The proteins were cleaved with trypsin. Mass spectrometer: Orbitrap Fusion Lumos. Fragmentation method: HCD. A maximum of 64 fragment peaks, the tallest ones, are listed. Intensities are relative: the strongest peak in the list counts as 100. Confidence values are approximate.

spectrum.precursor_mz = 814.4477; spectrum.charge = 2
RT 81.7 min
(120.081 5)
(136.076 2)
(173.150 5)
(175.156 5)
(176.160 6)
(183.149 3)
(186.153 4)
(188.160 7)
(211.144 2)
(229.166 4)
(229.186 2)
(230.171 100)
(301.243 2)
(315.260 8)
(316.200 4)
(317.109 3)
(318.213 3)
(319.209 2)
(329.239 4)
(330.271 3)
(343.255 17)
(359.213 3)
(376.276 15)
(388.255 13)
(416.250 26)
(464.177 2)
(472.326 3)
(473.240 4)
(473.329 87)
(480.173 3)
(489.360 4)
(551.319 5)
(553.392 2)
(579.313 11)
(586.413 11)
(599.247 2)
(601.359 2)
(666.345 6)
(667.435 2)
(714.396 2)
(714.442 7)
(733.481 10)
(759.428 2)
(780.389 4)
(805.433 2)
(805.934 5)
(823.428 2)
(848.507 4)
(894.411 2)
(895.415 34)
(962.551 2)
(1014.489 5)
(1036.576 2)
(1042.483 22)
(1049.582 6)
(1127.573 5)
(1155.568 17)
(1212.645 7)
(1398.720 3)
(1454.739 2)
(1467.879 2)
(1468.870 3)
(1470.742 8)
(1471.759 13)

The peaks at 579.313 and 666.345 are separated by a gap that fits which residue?
gap=87.032; residue=serine (S); residue mass=87.032

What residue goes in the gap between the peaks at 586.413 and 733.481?
The difference is 147.068, which corresponds to phenylalanine (F), residue mass 147.068.

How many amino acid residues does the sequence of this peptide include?
9 amino acid residues.

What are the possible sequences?
(tmt)-WYSNDFLPK(tmt) 0.99

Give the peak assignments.
imm(F)	120.081
imm(Y)	136.076
LP-CO internal	183.149
LP internal	211.144
intact tag	230.171
SND internal	317.109
y1	376.276
a1	388.255
b1	416.250
SNDF internal	464.177
DFLP internal	473.240
y2	473.329
YSND internal	480.173
a2	551.319
b2	579.313
y3	586.413
b3	666.345
y4	733.481
b4	780.389
precursor-NH3 2+	805.934
y5	848.507
b5	895.415
y6	962.551
a6	1014.489
b6	1042.483
y7	1049.582
a7	1127.573
b7	1155.568
y8	1212.645

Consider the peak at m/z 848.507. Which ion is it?
m/z 848.507 corresponds to y5, i.e. the last 5 residues (DFLPK), charge 1+.

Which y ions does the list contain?
y1, y2, y3, y4, y5, y6, y7 and y8.